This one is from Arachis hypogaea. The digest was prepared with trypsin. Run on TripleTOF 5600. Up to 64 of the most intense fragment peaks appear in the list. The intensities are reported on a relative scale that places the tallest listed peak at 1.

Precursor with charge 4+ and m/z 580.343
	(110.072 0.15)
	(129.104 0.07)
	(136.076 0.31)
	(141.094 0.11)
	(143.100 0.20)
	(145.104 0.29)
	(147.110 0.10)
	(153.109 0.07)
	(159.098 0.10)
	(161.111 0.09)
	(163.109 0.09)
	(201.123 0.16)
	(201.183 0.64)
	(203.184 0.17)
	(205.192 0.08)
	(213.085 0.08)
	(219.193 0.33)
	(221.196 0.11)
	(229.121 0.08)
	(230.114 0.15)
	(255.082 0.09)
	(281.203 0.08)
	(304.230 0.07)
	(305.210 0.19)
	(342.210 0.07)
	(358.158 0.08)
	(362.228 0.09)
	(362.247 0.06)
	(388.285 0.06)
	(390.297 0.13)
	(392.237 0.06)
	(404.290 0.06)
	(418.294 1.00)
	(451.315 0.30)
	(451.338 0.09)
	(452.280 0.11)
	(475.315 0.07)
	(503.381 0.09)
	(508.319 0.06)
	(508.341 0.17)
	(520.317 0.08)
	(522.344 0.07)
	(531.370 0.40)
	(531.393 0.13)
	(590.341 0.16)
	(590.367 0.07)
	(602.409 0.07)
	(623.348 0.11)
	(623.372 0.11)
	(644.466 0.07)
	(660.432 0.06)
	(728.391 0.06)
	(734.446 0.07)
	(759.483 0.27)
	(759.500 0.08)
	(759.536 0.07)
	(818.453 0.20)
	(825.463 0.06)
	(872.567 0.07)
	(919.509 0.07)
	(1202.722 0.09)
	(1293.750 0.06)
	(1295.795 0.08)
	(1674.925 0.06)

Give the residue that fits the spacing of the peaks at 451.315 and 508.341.
Difference 57.026, in line with glycine (G) (residue mass 57.021).

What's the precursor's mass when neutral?
That works out to 2317.343 Da: (m/z − 1.00728) × 4.

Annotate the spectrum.
305.210 tag ion; 358.158 int(DIE); 390.297 a1; 418.294 b1; 451.315 y1; 503.381 a2; 508.341 y2; 531.370 b2; 623.372 y3; 644.466 b3; 759.500 b4; 872.567 b5; 1202.722 y5; 1674.925 y9

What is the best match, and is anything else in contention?
(+304.21)-LILDIEDFK(+304.21)N(+0.98)GK(+304.21), 98%

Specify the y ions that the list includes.
y1, y2, y3, y5 and y9.